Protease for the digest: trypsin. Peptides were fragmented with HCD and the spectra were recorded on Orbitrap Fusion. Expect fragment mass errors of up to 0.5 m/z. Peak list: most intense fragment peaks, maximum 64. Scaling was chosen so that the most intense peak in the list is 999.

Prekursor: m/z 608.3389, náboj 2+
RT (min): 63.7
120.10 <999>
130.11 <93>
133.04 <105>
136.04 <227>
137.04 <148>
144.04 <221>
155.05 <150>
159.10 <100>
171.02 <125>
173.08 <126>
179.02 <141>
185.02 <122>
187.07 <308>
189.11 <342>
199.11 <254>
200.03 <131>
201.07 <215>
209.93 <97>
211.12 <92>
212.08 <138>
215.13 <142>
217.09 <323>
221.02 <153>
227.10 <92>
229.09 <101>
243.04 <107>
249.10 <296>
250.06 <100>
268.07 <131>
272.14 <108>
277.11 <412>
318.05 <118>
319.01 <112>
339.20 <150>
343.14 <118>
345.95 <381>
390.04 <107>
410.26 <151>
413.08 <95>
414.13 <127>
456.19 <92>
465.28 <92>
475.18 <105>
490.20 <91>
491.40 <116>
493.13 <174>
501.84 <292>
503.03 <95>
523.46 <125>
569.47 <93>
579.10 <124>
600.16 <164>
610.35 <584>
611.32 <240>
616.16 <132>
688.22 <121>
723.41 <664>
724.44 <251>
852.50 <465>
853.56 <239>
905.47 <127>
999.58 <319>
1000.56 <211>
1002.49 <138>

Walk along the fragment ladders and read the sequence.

A neutral mass of 1214.663 Da follows from the precursor at m/z 608.3389 with charge 2+.

Beginning at water plus a proton (19.018), read the y ions from the C-terminus:
y ion 155.05: +136.03 = residues left unassigned
y ion 268.07: +113.02 = L/I
y ion 339.20: +71.13 = A
y ion 410.26: +71.06 = A
y ion 523.46: +113.20 = L/I
y ion 610.35: +86.89 = S
y ion 723.41: +113.06 = L/I
y ion 852.50: +129.09 = E
y ion 999.58: +147.08 = F
Step from the final y ion to the whole peptide (MH+): 216.09 = tentatively D + T, or E + S, order unknown

b series | from N-terminus | start H+ (1.007):
b2 217.09: +216.08 = tentatively D + T, or E + S, order unknown
b4 493.13: +276.04 = tentatively E + F, or E + M(+15.99), or L/I + Y, order unknown

So far the sequence reads [gap 216.08]FELSLAAL[gap 136.03], with masses in place of the unread parts. Mass does not tell L from I, so L stands for either.

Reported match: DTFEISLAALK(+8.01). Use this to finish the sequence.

The gap of 216.08 is DT, calculated 216.075.
The gap of 136.03 is K(+8.01), calculated 136.109.
The peptide's calculated mass is 1214.664 Da.

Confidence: high
Fragment ions: 120.10 imm. F | 155.05 y1+ | 189.11 a2+ | 199.11 b2-H2O+ | 217.09 b2+ | 268.07 y2+ | 339.20 y3+ | 410.26 y4+ | 475.18 b4-H2O+ | 493.13 b4+ | 523.46 y5+ | 610.35 y6+ | 611.32 y6+ M+1 | 723.41 y7+ | 724.44 y7+ M+1 | 852.50 y8+ | 853.56 y8+ M+1 | 999.58 y9+ | 1000.56 y9+ M+1